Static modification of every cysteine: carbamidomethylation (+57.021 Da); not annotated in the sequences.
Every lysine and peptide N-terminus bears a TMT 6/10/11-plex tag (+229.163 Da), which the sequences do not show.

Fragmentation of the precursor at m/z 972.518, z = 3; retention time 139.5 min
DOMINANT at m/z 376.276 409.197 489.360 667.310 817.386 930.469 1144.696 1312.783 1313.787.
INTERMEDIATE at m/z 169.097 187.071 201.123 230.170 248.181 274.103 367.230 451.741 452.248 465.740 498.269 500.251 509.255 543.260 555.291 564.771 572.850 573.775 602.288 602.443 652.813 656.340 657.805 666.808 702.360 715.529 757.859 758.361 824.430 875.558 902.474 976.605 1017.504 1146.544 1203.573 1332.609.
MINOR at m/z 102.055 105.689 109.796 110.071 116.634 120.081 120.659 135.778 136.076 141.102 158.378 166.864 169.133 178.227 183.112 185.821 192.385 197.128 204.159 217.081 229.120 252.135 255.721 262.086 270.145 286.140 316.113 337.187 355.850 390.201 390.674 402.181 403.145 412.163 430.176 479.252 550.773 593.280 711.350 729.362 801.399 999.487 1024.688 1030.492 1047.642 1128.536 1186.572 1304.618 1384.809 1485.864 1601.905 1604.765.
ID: HMGFDISEGEVTAPAPATCLILK
P(correct): 99%
Matched intensity: 84%
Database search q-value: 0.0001
Organism: Felis catus
Neutral mass: 2914.532 Da
Fragment ions: y1 +K = 376.28 | y2 +L = 489.36 | y3 +I = 602.44 | y4 +L = 715.53 | y5 +C = 875.56 | y6 +T = 976.61 | y7 +A = 1047.64 | y8 +P = 1144.70 | y8^2+ = 572.85 | y10 +PA = 1312.78 | b1 +H = 367.23 | b2 +M = 498.27 | b3 +G = 555.29 | b4 +F = 702.36 | b5 +D = 817.39 | b5^2+ = 409.20 | b6 +I = 930.47 | b6^2+ = 465.74 | b7 +S = 1017.50 | b7^2+ = 509.26 | b8 +E = 1146.54 | b8^2+ = 573.78 | b9 +G = 1203.57 | b9^2+ = 602.29 | b10 +E = 1332.61 | b10^2+ = 666.81 | b7-H2O = 999.49 | b7-H2O^2+ = 500.25 | b8-H2O = 1128.54 | b8-H2O^2+ = 564.77 | b9-H2O^2+ = 593.28 | b10-H2O^2+ = 657.81 | b12-H2O^2+ = 757.86 | a6 = 902.47 | a10 = 1304.62 | internal-AP-CO = 141.10 | internal-AP = 169.10 | internal-IS-H2O = 183.11 | internal-EG = 187.07 | internal-IS = 201.12 | internal-SE = 217.08 | internal-DI = 229.12 | internal-TAP-H2O = 252.14 | internal-TC = 262.09 | internal-TAP = 270.15 | internal-SEG = 274.10 | internal-GEV = 286.14 | internal-EGE = 316.11 | internal-APAP = 337.19 | internal-SEGE = 403.15 | internal-PATC = 430.18 | internal-PATCL = 543.26 | internal-PATCLI = 656.34 | imm E = 102.06 | imm H = 110.07 | imm F = 120.08 | cleaved tag = 230.17 | b10^2+ 13C = 667.31 | b12-H2O^2+ 13C = 758.36 | y10 13C = 1313.79

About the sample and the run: Sampled organism(s): Felis catus. The sample: material: kidney medulla. Digestion: trypsin. MS instrument: Orbitrap Fusion Lumos.